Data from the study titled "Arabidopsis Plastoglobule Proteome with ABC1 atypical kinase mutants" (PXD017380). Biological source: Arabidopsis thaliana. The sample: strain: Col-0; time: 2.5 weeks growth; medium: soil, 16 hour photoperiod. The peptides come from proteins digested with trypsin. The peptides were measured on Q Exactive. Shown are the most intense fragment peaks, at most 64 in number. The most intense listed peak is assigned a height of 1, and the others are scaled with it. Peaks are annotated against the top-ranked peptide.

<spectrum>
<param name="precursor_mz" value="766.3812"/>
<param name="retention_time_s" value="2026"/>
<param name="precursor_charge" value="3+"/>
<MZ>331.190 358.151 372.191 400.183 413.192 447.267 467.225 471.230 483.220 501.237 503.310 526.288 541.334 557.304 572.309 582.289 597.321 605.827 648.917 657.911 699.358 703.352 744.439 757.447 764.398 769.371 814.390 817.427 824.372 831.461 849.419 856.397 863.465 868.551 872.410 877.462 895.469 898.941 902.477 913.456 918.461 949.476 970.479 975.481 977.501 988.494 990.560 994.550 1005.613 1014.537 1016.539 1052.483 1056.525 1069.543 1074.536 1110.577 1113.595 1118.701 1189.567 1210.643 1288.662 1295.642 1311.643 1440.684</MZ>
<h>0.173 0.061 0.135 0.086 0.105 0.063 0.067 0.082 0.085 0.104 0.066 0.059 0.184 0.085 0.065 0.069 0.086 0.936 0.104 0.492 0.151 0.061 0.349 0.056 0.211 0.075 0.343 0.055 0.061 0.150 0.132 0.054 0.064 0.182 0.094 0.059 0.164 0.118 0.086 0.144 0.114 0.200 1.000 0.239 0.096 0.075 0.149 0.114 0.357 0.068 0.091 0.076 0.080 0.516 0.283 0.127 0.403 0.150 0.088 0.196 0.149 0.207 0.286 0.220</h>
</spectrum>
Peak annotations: 970.479: y9; 1069.543: y10; 814.390: y7; 1311.643: y12; 1440.684: y13; 949.476: y18++; 699.358: y6; 913.456: y8; 372.191: a5; 849.419: y16++; 898.941: y17++; 501.237: b6; 400.183: b5; 483.220: b6-H2O; 1056.525: y20++; 582.289: b7-H2O
Assignment: GGADVTVASVENQVGVDAC[+71.0371]HGIK (confidence 0.70)
Precursor neutral mass: 2296.122 Da